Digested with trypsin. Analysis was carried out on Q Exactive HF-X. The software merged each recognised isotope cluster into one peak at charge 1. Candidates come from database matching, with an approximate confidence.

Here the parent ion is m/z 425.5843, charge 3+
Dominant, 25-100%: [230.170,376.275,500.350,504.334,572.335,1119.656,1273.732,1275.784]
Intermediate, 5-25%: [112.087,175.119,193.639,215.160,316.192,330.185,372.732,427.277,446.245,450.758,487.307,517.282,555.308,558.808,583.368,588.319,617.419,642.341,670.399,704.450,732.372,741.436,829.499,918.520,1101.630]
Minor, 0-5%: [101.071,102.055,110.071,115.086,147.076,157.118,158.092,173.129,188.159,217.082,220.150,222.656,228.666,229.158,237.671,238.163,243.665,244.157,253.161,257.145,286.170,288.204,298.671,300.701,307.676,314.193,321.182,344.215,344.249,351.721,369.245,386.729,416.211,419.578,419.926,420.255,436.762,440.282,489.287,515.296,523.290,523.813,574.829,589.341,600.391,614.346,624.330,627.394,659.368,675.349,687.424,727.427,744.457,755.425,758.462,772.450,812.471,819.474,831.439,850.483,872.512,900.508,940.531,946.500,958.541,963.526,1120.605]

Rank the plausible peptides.
[TMT6plex]-SEAASGVLRR
How sure: almost certain

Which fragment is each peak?
tag ion (230.170); b3 (517.282); y1 (175.119); b2 (446.245); y6-NH3 (670.399); y5-NH3 (583.368); b4 (588.319); y3-NH3 (427.277); y8 (829.499); immonium R-NH3 (112.087); b6 (732.372); y7-NH3 (741.436); y5²⁺ (300.701); precursor-H2O³⁺ (419.578); a3 (489.287); y6²⁺ (344.215); y7 (758.462); y9 (958.541); y5 (600.391); b7 (831.439); immonium E (102.055); y2-NH3 (314.193); b5 (675.349); y9-H2O (940.531); y8-NH3 (812.471); y6 (687.424); y3²⁺ (222.656); y1-NH3 (158.092)

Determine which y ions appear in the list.
y1, y3, y5, y6, y7, y8 and y9.